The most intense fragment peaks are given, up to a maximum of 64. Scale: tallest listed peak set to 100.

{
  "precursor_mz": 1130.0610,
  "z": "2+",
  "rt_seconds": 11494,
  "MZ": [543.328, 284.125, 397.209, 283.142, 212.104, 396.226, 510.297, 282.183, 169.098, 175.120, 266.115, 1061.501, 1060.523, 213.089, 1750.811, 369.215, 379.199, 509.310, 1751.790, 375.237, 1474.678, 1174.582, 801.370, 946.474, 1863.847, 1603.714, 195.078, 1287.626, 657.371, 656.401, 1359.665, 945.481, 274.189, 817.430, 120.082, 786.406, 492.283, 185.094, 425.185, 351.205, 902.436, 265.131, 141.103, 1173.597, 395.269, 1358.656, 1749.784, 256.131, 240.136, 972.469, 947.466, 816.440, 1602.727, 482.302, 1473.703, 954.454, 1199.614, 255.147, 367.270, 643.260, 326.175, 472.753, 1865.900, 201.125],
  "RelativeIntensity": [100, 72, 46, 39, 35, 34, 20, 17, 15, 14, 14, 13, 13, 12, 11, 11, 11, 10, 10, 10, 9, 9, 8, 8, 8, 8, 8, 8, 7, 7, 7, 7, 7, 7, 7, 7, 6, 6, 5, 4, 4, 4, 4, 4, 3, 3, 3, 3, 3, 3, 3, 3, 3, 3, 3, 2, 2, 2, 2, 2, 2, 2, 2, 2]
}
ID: N(+0.98)PAIIFEDANLDEC(+57.02)IPATVR
How sure: 95%
Other candidates: NPAIIFEDAN(+0.98)LDEC(+57.02)IPATVR (confidence 5%)
The fragments leave the site open.
Mods: deamidation on N1 and carbamidomethylation on C14 | Elemental formula: C98H155N25O34S | Mass error: +8.2 ppm | Matched intensity: 66% | Cleavages seen: 17 of 19 | Organism: Homo sapiens
Peak annotations (first sequence):
- 120.082: F immonium
- 141.103: int(PA-CO)
- 169.098: int(PA)
- 175.120: y1
- 185.094: a2
- 195.078: b2-H2O
- 201.125: int(TV)
- 213.089: b2
- 256.131: a3
- 266.115: b3-H2O
- 274.189: y2
- 282.183: int(PAI)
- 284.125: b3
- 369.215: a4
- 375.237: y3
- 379.199: b4-H2O
- 395.269: int(PAII)
- 397.209: b4
- 482.302: a5
- 492.283: b5-H2O
- 510.297: b5
- 543.328: y5
- 656.401: y6
- 657.371: b6
- 786.406: b7
- 816.440: y7
- 945.481: y8
- 954.454: b9-H2O
- 972.469: b9
- 1060.523: y9
- 1173.597: y10
- 1199.614: b11
- 1287.626: y11
- 1358.656: y12
- 1473.703: y13
- 1602.727: y14
- 1603.714: b14
- 1749.784: y15

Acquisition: Source organism: Homo sapiens. Experimental condition: method: Q Exactive, LC-MS/MS. Peptides were generated by digestion with trypsin. Spectra were acquired by HCD fragmentation.